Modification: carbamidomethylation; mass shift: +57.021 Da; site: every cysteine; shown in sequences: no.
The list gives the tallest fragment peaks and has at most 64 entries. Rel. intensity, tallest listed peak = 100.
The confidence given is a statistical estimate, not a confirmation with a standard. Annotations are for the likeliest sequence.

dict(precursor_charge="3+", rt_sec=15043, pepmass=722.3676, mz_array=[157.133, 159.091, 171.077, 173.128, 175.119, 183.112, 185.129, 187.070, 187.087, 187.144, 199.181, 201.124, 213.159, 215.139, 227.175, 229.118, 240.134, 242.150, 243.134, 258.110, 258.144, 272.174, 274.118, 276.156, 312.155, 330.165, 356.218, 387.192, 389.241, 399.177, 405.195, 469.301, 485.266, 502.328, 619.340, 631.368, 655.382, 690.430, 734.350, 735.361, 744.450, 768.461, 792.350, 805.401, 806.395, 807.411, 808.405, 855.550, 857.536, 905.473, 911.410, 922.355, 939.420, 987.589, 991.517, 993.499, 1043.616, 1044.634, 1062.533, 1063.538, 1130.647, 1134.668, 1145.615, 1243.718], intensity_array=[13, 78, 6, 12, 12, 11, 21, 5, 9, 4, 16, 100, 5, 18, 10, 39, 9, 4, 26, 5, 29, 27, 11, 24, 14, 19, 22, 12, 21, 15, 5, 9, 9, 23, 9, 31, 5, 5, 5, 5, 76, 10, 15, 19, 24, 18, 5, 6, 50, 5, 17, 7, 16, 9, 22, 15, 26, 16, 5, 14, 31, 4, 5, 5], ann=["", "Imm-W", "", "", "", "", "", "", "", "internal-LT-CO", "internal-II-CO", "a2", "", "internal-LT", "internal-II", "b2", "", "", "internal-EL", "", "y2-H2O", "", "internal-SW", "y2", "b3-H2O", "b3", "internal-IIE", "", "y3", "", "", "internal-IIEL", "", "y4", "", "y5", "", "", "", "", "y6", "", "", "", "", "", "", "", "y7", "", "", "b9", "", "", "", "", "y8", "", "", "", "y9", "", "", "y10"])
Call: DLTSSSSDELSWIIELLEK
Confidence: 0.99
Modified residues: none | Backbone bonds with an ion: 11 of 18 | From protein: ETS-related transcription factor Elf-3 (ELF3, P78545) | Residues: 127-145 | Organism: Homo sapiens | Measured neutral mass: 2164.081 Da | Order not shown by the fragments: D1-L2, S4-E9, E18-K19

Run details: Source species: Homo sapiens. Experimental condition: material: high-grade serous ovarian tumour tissue; clinical group: high-grade serous ovarian cancer. Enzyme used for proteolysis: trypsin. Acquired with HCD fragmentation.